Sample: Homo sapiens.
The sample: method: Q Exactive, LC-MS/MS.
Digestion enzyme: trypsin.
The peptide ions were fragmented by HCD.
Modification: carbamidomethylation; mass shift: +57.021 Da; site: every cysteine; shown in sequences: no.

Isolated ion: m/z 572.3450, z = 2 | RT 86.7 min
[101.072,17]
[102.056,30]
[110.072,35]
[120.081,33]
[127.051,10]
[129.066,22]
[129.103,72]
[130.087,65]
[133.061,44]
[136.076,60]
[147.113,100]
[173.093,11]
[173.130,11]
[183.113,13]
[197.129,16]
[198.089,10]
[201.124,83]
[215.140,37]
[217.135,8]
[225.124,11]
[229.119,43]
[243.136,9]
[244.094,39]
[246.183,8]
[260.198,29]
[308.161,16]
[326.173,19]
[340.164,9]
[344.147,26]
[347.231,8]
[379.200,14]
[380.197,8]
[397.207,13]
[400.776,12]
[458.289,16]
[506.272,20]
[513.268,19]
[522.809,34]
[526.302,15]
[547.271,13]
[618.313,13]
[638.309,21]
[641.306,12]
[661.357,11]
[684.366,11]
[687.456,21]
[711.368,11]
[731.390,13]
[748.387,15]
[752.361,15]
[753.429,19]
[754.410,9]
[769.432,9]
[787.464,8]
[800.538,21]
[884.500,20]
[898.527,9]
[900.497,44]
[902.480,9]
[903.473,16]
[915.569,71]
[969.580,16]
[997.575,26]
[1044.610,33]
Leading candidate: VEDLARISLK - 0.99
Modified residues: none
Molecular formula: C50H90N14O16
Calculated monoisotopic mass: 1142.6659 Da
Precursor mass error: +8.3 ppm
Explained intensity: 48%
Cleavages seen: 8 of 9
Order not shown by the fragments: A5-R6
Peak labels:
102.056 imm. E
129.103 y1-H2O
130.087 y1-NH3
147.113 y1
201.124 a2
229.119 b2
260.198 y2
344.147 b3
347.231 y3
400.776 y7++
458.289 y8++
522.809 y9++
684.366 b6
687.456 y6
800.538 y7
915.569 y8
969.580 a9
997.575 b9
1044.610 y9